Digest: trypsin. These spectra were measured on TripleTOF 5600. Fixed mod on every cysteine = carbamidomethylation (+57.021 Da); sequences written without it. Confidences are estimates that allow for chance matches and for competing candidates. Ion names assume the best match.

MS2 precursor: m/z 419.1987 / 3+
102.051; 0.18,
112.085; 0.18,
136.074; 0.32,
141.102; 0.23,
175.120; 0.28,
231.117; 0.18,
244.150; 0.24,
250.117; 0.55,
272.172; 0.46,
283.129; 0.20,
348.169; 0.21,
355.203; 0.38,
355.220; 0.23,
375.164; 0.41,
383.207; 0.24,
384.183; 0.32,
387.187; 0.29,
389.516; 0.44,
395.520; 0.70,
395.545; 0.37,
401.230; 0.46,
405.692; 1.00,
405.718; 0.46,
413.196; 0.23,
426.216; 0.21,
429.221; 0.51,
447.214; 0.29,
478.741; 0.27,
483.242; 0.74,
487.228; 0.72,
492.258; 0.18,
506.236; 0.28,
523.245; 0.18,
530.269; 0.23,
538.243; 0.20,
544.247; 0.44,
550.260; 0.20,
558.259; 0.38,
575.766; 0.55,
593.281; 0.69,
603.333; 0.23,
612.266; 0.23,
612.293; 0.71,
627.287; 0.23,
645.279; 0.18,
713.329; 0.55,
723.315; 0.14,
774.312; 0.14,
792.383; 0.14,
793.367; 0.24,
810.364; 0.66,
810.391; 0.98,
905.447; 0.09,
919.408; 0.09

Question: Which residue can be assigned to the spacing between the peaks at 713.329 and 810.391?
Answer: A difference of 97.062 is observed; it matches proline (P), residue mass 97.053.

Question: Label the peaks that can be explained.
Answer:
  175.120 y1 +R
  426.216 y3 +NH
  483.242 y4 +G
  612.293 y5 +E
  713.329 y6 +T
  810.391 y7 +P
  405.692 y7^2+
  487.228 y8^2+ +Y
  544.247 y9^2+ +N
  395.520 y10^3+ +P
  348.169 y6-H2O^2+
  792.383 y7-H2O
  793.367 y7-NH3
  627.287 b6-NH3
  141.102 a2
  413.196 prec-H2O^3+
  375.164 int. PNY
  112.085 immonium R-NH3
  136.074 immonium Y

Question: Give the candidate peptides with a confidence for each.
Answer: APNYPTEGNHR (very high, 99%)